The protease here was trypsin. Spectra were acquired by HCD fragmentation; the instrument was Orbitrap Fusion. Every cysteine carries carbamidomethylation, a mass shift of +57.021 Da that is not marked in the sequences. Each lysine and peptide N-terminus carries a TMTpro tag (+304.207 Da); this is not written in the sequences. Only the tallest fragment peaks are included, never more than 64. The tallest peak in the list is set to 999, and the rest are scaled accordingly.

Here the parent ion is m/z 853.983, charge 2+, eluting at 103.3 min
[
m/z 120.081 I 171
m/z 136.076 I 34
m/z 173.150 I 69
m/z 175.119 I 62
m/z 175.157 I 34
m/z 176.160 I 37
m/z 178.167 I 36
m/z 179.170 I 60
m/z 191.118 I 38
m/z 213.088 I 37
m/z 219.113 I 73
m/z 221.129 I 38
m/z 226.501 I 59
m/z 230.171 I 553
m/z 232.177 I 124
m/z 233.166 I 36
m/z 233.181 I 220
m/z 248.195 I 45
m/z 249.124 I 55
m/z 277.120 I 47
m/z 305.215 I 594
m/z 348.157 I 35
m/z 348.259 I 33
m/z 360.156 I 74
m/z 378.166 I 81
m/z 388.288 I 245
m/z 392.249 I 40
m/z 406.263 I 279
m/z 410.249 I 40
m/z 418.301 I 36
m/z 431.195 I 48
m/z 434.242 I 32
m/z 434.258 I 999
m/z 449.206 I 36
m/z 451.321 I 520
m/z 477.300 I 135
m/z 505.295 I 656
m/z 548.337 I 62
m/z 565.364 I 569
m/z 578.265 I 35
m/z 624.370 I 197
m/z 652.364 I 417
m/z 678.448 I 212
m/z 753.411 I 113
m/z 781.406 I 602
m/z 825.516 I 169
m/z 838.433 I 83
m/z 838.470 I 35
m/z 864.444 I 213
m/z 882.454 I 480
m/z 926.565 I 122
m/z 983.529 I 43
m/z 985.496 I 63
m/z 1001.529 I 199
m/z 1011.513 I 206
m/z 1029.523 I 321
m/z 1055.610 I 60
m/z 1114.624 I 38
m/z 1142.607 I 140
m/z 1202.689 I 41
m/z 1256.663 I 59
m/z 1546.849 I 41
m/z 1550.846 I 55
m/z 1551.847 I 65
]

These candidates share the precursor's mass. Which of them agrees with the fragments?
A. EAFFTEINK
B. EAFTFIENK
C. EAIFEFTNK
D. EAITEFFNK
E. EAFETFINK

Choice E (EAFETFINK).

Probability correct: 0.99
Peak identities: imm(F) (120.081); AF-CO internal (191.118); AF internal (219.113); TF-CO internal (221.129); TF internal (249.124); FE internal (277.120); tag ion (305.215); AFE internal (348.157); FET-H2O internal (360.156); FET internal (378.166); a1 (406.263); b1 (434.258); AFET internal (449.206); y1 (451.321); a2 (477.300); b2 (505.295); y2-NH3 (548.337); y2 (565.364); a3 (624.370); b3 (652.364); y3 (678.448); a4 (753.411); b4 (781.406); y4 (825.516); b5-H2O (864.444); b5 (882.454); y5 (926.565); a6 (1001.529); b6-H2O (1011.513); b6 (1029.523); y6 (1055.610); b7 (1142.607)